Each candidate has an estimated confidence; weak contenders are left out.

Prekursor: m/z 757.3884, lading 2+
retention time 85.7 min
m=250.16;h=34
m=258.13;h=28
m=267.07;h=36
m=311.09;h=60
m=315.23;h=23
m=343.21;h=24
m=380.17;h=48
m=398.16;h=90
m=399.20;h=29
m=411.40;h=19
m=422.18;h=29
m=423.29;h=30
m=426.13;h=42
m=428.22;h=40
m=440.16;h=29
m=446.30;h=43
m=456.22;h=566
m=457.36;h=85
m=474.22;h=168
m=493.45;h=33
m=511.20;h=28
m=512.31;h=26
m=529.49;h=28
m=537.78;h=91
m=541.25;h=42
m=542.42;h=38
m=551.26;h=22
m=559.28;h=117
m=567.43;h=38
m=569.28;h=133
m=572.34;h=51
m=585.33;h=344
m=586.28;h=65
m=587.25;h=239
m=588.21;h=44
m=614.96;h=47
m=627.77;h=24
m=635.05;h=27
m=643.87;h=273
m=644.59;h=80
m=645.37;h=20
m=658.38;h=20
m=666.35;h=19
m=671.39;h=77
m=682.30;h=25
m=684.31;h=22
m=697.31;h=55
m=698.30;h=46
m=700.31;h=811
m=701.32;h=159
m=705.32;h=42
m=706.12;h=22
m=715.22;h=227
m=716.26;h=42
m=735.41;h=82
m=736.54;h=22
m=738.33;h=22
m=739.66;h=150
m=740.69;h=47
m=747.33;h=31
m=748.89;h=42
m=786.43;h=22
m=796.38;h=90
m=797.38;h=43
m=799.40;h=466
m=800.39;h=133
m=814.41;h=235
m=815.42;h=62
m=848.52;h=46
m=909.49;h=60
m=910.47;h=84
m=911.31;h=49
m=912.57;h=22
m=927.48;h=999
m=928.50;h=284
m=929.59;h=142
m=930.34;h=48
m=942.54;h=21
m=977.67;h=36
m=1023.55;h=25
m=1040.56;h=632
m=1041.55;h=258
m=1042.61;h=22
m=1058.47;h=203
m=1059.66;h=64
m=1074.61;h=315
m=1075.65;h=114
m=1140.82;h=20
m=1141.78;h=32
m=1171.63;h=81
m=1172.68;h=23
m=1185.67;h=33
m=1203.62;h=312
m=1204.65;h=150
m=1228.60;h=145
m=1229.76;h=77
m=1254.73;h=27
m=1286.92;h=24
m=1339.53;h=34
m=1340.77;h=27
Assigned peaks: 927.48 -> y(8), 700.31 -> y(6), 1040.56 -> y(9), 456.22 -> y(4) or b(5)-H2O, 799.40 -> y(7), 585.33 -> y(5), 928.50 -> y(8) M+1, 1041.55 -> y(9) M+1, 587.25 -> b(6), 814.41 -> b(8), 715.22 -> b(7), 1058.47 -> b(10), 474.22 -> b(5), 701.32 -> y(6) M+1, 1228.60 -> y(11), 800.39 -> y(7) M+1, 569.28 -> b(6)-H2O, 559.28 -> a(6), 796.38 -> b(8)-H2O, 910.47 -> y(8)-NH3, 1171.63 -> y(10), 1229.76 -> y(11) M+1, 671.39 -> y(12) 2+, 1059.66 -> b(10) M+1, 815.42 -> b(8) M+1, 909.49 -> y(8)-H2O, 697.31 -> b(7)-H2O, 911.31 -> y(8)-NH3 M+1, 588.21 -> b(6) M+1, 716.26 -> b(7) M+1, 258.13 -> a(3), 1023.55 -> y(9)-NH3, 682.30 -> y(6)-H2O, 343.21 -> b(4), 1172.68 -> y(10) M+1, 315.23 -> a(4), 786.43 -> a(8)
Best candidate: N(deam)GIGMIQVDEPALR (prob. 0.98)
Calculated mass: 1512.7606 Da | Explained intensity: 66% | Bonds covered: 9 of 13 | Protein's organism: Thermaerobacillus caldiproteolyticus | Neutral mass: 1512.762 Da | Order taken from the database: N1-G2, P11-R14

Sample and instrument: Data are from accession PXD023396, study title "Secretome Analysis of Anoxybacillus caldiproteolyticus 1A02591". Species: Thermaerobacillus caldiproteolyticus. Digestion enzyme: trypsin. Setup: LTQ Orbitrap Elite, CID. The fragment scans are low resolution (about ±0.5 m/z).